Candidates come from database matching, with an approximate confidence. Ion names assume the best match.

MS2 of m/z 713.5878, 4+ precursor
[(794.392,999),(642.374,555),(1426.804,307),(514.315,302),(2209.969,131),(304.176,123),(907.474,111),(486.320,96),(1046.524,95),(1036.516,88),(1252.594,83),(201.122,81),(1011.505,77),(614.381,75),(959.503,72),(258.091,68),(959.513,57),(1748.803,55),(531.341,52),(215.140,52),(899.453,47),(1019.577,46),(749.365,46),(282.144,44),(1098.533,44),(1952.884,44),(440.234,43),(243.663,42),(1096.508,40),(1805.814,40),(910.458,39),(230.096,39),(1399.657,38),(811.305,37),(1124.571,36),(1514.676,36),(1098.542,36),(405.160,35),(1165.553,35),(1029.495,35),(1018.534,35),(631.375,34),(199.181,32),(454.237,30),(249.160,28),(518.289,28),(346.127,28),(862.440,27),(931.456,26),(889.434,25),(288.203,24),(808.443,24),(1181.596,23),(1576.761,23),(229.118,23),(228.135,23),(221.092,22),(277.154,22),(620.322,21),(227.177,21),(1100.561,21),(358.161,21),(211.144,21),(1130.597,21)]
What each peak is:
b3++	201.122
int(PI)	211.144
int(PC[Carbamidomethyl]-CO)	230.096
int(PC[Carbamidomethyl])	258.091
b2	304.176
int(SEE)	346.127
int(PC[Carbamidomethyl]F)	405.160
y3	440.234
y7++	454.237
a4	486.320
b4	514.315
a5	614.381
b5	642.374
y6	794.392
int(PC[Carbamidomethyl]FYQD)	811.305
b7	899.453
y7	907.474
a8	1018.534
b16++	1029.495
y8	1036.516
b8	1046.524
y9	1165.553
y10	1252.594
y11	1399.657
y12	1514.676
y14	1805.814
y15	1952.884
y17	2209.969
Best candidate: RFPIQPC[Carbamidomethyl]FYQDFSEEIPQEHQR (confidence 0.99)
PTMs: carbamidomethylation on C7 | Theoretical neutral mass: 2850.3184 Da | Organism: Danio rerio | Order taken from the database: R1-F2, P6-C7, Y9-Q10, P17-E19, H20-R22

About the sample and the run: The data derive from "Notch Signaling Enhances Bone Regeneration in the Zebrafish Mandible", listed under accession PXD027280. Derived from Danio rerio. Experimental condition: material: regenerating mandible tissue. Digestion protease: trypsin. Spectra were acquired on Q Exactive HF. Where isotope peaks gave a fragment's charge, it was converted to its singly charged m/z.